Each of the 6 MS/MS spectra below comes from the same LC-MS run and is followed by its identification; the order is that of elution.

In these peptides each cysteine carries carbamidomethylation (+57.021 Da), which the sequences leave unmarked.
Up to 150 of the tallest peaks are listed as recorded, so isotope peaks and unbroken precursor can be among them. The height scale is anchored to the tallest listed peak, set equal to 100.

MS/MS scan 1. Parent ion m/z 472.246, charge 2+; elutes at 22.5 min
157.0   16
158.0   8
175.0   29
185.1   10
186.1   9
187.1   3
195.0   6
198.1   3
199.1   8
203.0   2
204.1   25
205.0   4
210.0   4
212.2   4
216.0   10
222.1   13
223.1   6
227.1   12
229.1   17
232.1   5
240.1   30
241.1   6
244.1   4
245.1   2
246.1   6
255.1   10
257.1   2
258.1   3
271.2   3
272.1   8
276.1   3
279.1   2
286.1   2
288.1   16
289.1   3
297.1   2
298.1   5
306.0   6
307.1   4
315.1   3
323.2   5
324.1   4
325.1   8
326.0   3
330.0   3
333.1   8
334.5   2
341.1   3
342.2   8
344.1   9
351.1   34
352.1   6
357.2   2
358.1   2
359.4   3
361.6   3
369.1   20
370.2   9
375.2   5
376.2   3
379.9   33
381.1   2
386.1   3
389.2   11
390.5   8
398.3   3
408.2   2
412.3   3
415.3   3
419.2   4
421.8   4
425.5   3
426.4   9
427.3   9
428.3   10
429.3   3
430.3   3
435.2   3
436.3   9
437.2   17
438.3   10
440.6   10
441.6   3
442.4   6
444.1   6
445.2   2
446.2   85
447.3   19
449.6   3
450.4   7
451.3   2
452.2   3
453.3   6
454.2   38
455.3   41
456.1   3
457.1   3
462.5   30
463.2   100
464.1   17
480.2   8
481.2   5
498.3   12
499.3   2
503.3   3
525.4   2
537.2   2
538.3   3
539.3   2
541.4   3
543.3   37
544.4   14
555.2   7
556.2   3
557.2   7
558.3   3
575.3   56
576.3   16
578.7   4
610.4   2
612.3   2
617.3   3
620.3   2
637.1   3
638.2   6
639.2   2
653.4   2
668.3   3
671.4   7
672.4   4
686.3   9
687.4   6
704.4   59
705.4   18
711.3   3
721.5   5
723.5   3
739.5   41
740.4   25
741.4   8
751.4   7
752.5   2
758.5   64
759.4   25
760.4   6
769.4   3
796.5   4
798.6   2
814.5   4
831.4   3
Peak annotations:
175.0,y1
389.2,y3
446.2,y4
575.3,y5
704.4,y6
240.1,b2
369.1,b3
498.3,b4
555.2,b5
769.4,b7
157.0,y1-H2O
557.2,y5-H2O
686.3,y6-H2O
222.1,b2-H2O
351.1,b3-H2O
480.2,b4-H2O
537.2,b5-H2O
751.4,b7-H2O
341.1,a3
288.1,y2 or y5^2+
463.2,precursor-H2O^2+
447.3,y4 M+1
499.3,b4 M+1
556.2,b5 M+1
576.3,y5 M+1
705.4,y6 M+1
752.5,b7-H2O M+1
Interpretation: (pyro)-QKEEGTLR
Confidence: 0.99
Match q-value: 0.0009; Protein's organism: Thermaerobacillus caldiproteolyticus; Neutral mass: 942.477 Da

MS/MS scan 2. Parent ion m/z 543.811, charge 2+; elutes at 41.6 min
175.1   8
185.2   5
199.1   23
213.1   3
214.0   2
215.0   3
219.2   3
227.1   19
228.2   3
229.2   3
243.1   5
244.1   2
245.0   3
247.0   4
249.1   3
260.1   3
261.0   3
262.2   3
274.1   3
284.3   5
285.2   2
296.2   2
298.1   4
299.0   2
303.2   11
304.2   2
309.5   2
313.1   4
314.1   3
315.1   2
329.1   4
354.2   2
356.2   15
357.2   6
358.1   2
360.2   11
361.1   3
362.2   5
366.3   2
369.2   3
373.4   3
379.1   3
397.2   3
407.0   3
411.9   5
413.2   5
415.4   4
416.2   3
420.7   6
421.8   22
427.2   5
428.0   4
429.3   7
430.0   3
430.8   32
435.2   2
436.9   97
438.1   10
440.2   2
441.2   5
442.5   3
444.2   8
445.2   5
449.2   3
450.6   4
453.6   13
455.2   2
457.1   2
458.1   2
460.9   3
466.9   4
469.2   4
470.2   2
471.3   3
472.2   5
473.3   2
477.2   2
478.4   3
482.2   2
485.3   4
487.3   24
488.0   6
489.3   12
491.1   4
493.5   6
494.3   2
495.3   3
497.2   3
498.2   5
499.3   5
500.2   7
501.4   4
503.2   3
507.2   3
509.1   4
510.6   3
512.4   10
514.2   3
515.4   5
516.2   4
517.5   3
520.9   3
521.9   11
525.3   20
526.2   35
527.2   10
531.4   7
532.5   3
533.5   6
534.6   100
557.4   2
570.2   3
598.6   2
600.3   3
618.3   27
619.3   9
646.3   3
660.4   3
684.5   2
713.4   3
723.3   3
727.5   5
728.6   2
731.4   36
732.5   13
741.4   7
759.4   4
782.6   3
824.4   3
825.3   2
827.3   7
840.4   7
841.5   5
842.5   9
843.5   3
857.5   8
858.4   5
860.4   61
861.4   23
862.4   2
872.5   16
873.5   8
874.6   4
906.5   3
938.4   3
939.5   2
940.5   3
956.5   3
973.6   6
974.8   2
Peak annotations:
175.1,y1
303.2,y2
360.2,y3
489.3,y4
618.3,y5
731.4,y6
860.4,y7
430.8,y7^2+
487.3,y8^2+
227.1,b2
356.2,b3
469.2,b4
600.3,y5-H2O
713.4,y6-H2O
842.5,y7-H2O
421.8,y7-H2O^2+
199.1,a2
534.6,precursor-H2O^2+
361.1,y3 M+1
619.3,y5 M+1
732.5,y6 M+1
843.5,y7-H2O M+1
861.4,y7 M+1
Interpretation: ILEIEEGKR
Confidence: 0.99
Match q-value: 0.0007; Protein's organism: Thermaerobacillus caldiproteolyticus; Neutral mass: 1085.607 Da

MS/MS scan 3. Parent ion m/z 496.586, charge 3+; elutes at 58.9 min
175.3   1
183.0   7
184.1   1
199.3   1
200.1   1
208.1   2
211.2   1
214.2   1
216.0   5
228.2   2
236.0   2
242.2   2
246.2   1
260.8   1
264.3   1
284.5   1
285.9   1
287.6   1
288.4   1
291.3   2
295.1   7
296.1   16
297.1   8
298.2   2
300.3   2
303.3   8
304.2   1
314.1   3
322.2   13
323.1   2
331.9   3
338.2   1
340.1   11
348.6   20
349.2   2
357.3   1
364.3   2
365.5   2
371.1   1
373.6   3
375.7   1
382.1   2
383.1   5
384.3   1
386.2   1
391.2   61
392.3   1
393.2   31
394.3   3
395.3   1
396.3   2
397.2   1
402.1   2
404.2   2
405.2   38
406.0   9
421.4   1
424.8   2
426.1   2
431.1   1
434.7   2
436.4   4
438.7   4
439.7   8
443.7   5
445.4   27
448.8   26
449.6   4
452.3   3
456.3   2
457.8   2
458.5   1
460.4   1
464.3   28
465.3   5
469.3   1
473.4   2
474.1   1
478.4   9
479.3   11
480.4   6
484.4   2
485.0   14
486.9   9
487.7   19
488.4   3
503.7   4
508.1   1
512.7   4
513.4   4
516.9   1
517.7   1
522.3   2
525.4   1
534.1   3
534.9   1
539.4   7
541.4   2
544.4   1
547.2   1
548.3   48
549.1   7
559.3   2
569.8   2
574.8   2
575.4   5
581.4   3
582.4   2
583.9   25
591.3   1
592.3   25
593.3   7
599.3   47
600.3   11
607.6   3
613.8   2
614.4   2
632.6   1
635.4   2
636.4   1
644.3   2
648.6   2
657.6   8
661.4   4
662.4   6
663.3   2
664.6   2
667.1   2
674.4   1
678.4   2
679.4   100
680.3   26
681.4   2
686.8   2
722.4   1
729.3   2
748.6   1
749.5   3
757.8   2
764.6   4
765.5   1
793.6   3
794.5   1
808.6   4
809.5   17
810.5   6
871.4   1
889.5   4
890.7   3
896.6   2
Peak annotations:
322.2,y2
393.2,y3
464.3,y4
592.3,y5
679.4,y6
889.5,y8
445.4,y8^2+
599.3,b5
348.6,b6^2+
809.5,b7
405.2,b7^2+
448.8,b8^2+
512.7,b9^2+
548.3,b10^2+
583.9,b11^2+
657.6,b12^2+
439.7,b8-H2O^2+
394.3,y3 M+1
465.3,y4 M+1
593.3,y5 M+1
600.3,b5 M+1
680.3,y6 M+1
810.5,b7 M+1
Interpretation: HSLTCPISQAAFR
Confidence: 0.99
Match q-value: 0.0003; Protein's organism: Thermaerobacillus caldiproteolyticus; Neutral mass: 1486.736 Da

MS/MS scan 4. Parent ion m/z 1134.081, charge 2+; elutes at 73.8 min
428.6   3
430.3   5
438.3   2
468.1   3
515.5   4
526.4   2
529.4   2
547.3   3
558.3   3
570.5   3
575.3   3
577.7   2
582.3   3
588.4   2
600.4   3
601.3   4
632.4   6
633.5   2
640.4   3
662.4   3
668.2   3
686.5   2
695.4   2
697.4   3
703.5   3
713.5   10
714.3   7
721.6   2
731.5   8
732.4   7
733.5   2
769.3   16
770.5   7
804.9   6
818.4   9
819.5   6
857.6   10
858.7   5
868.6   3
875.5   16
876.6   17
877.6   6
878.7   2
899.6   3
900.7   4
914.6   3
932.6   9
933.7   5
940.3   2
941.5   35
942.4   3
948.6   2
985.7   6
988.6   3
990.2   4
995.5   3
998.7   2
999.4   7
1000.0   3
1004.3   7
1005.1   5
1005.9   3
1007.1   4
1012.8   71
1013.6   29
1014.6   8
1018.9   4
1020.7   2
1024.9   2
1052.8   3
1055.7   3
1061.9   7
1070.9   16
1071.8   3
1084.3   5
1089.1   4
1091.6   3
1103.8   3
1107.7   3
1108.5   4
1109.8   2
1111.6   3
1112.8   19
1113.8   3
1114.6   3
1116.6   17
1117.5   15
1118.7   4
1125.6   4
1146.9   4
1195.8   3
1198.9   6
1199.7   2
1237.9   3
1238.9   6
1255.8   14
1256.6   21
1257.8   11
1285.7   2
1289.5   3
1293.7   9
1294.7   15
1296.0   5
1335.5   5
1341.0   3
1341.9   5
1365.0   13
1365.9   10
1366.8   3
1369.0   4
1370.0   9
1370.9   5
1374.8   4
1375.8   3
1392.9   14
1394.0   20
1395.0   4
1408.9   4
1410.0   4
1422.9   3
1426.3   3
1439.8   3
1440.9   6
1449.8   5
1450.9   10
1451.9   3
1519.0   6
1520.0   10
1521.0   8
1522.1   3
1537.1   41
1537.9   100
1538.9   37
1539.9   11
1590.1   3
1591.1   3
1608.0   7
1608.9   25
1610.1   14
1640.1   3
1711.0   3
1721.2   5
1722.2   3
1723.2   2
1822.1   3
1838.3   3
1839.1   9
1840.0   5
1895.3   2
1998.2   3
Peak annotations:
721.6,y6
875.5,y8
1198.9,y11
1369.0,y13
1537.1,y15
769.3,y15^2+
1608.0,y16
1721.2,y17
547.3,b5
731.5,b7
899.6,b9
1392.9,b14
1838.3,b18
857.6,y8-H2O
1422.9,y14-NH3
1520.0,y15-NH3
1590.1,y16-H2O
529.4,b5-H2O
713.5,b7-H2O
1374.8,b14-H2O
632.4,a6
1255.8,y12 or b13
1199.7,y11 M+1
1375.8,b14-H2O M+1
1521.0,y15-NH3 M+1
1722.2,y17 M+1
Interpretation: TGIDCLAPALGSVHGPYKGEPK
Confidence: 0.99
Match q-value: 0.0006; Protein's organism: Thermaerobacillus caldiproteolyticus; Neutral mass: 2266.147 Da

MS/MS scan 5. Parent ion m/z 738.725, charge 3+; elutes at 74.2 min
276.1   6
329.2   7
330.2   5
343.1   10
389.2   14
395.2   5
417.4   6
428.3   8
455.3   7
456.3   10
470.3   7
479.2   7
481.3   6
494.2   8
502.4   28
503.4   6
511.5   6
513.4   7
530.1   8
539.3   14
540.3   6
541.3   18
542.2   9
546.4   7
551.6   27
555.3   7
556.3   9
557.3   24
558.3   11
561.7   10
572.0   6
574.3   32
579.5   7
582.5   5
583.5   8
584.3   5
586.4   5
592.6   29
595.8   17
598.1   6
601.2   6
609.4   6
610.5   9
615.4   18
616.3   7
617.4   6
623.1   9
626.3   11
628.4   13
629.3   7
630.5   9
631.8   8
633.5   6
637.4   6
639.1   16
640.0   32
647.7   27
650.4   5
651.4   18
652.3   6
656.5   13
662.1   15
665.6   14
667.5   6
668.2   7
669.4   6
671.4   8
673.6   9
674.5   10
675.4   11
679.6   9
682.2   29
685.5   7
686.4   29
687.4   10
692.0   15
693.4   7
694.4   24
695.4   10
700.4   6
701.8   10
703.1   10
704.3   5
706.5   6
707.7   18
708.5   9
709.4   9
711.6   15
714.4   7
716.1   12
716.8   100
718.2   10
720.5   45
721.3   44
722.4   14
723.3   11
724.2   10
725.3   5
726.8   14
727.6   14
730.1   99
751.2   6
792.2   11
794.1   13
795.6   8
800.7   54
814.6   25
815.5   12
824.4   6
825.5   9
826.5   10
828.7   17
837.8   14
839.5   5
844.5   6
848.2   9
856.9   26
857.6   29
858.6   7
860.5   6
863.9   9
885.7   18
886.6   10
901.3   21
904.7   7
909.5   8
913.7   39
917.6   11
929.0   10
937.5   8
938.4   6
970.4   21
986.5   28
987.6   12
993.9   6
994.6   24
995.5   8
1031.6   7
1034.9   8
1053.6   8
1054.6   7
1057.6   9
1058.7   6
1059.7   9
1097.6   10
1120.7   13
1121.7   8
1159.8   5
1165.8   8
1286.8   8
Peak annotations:
276.1,y2
389.2,y3
502.4,y4
615.4,y5
686.4,y6
814.6,y7
885.7,y8
986.5,y9
1057.6,y10
679.6,y13^2+
794.1,y15^2+
837.8,y16^2+
937.5,y18^2+
470.3,b4
541.3,b5
628.4,b6
665.6,b13^2+
800.7,b16^2+
856.9,b17^2+
913.7,b18^2+
839.5,b8-H2O
503.4,y4 M+1
616.3,y5 M+1
629.3,b6 M+1
687.4,y6 M+1
815.5,y7 M+1
886.6,y8 M+1
987.6,y9 M+1
1058.7,y10 M+1
Interpretation: LVQEASTQGNEATAQALIIEK
Confidence: 0.99
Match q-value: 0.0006; Protein's organism: Thermaerobacillus caldiproteolyticus; Neutral mass: 2213.153 Da

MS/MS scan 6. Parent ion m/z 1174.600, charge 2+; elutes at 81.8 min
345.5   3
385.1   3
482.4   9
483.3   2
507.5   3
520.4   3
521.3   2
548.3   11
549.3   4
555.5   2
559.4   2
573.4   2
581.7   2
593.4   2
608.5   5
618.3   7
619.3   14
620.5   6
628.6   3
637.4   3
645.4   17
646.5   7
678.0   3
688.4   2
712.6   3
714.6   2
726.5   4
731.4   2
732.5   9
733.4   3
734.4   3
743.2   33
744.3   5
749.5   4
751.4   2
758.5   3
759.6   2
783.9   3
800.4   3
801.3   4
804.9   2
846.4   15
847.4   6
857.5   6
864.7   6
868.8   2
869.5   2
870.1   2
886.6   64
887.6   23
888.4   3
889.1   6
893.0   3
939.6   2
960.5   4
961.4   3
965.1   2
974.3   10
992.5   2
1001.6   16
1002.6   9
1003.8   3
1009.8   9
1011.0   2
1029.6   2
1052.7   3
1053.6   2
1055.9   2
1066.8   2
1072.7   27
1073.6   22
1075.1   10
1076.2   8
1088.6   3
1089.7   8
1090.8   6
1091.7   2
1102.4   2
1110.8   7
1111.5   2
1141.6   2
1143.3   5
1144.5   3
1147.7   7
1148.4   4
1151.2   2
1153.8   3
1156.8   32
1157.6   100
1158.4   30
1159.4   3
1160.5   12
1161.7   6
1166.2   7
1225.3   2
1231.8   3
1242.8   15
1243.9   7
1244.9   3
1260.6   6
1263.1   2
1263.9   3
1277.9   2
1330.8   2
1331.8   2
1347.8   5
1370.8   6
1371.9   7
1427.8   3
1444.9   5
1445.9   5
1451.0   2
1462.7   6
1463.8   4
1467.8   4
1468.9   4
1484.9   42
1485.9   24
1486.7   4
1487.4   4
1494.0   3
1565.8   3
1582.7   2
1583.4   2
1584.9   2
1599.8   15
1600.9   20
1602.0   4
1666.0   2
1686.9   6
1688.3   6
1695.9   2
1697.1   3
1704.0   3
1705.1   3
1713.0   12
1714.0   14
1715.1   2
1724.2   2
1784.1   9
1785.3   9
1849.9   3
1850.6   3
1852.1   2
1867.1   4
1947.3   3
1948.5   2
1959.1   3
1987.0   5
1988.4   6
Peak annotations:
482.4,y4
645.4,y5
758.5,y6
886.6,y7
1001.6,y8
1072.7,y9
1242.8,y11
1370.8,y12
1484.9,y13
743.2,y13^2+
1599.8,y14
1713.0,y15
1784.1,y16
974.3,y17^2+
1009.8,y18^2+
1075.1,y19^2+
749.5,b7
1347.8,b13
1462.7,b14
1704.0,b16
1867.1,b17
1467.8,y13-NH3
548.3,b5-NH3
618.3,b6-H2O
619.3,b6-NH3
731.4,b7-H2O
732.5,b7-NH3
846.4,b8-H2O
960.5,b9-H2O
1088.6,b10-H2O
1160.5,b11-NH3
1686.9,b16-NH3
1849.9,b17-NH3
1987.0,b18-NH3
483.3,y4 M+1
549.3,b5-NH3 M+1
620.5,b6-NH3 M+1
646.5,y5 M+1
733.4,b7-NH3 M+1
887.6,y7 M+1
961.4,b9-H2O M+1
1002.6,y8 M+1
1073.6,y9 M+1
1243.9,y11 M+1
1371.9,y12 M+1
1463.8,b14 M+1
1468.9,y13-NH3 M+1
1485.9,y13 M+1
1705.1,b16 M+1
1714.0,y15 M+1
1785.3,y16 M+1
Interpretation: QAMAYAIDNQAVADKLYHGLR
Confidence: 0.99
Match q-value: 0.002; Protein's organism: Thermaerobacillus caldiproteolyticus; Neutral mass: 2347.185 Da

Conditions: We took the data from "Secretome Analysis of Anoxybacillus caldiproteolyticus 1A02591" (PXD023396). The specimen is from Thermaerobacillus caldiproteolyticus. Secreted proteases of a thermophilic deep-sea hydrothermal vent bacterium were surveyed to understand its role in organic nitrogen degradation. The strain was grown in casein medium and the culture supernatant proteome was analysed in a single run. Sample conditions: strain: 1A02591; material: culture supernatant (secretome); medium: casein medium (0.3% casein, 0.2% yeast extract, artificial seawater, pH 7.5); time: 12 h growth at 55°C; extract: TCA/acetone precipitated proteins, trypsin digest; genome: JAEILW000000000. The protein sample was treated with trypsin for digestion. Fragmentation: CID; instrument: LTQ Orbitrap Elite. Fragment masses are of low resolution, good to about 0.5 m/z.